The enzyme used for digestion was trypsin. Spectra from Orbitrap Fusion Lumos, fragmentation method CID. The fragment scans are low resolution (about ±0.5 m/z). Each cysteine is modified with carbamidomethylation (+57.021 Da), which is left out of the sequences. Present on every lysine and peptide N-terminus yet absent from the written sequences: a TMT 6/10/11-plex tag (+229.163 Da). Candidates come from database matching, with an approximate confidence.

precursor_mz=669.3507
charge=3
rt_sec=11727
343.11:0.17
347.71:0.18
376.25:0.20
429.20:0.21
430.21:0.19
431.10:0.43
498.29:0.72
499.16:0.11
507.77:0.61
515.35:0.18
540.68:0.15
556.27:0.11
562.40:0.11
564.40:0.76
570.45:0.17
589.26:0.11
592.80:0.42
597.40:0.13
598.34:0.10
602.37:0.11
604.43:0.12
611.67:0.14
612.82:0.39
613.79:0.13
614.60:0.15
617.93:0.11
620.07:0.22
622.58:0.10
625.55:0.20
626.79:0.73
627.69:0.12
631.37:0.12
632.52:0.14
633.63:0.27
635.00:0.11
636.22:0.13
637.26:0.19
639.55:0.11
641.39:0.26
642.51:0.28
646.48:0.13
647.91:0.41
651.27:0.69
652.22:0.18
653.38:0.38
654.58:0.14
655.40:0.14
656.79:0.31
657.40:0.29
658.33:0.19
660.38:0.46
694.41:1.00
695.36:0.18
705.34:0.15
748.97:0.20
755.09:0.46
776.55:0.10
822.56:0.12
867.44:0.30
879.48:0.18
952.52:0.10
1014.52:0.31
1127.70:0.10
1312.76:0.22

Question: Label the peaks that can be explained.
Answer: y4 = 498.29, y5 = 597.40, y6 = 694.41, y6²⁺ = 347.71, y7 = 822.56, y8 = 879.48, y10²⁺ = 570.45, y11²⁺ = 620.07, b5 = 867.44, b6 = 1014.52, b6²⁺ = 507.77, b7 = 1127.70, b7²⁺ = 564.40, b8²⁺ = 592.80, b9 = 1312.76, b9²⁺ = 656.79, b10²⁺ = 705.34, b11²⁺ = 755.09, b3-H2O = 653.38, b9-H2O²⁺ = 647.91, y4+i = 499.16, y6+i = 695.36

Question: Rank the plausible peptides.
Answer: M[Oxidation]M[Oxidation]FPVFLGQPVPPER, probability 99%

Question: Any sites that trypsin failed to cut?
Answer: No missed sites.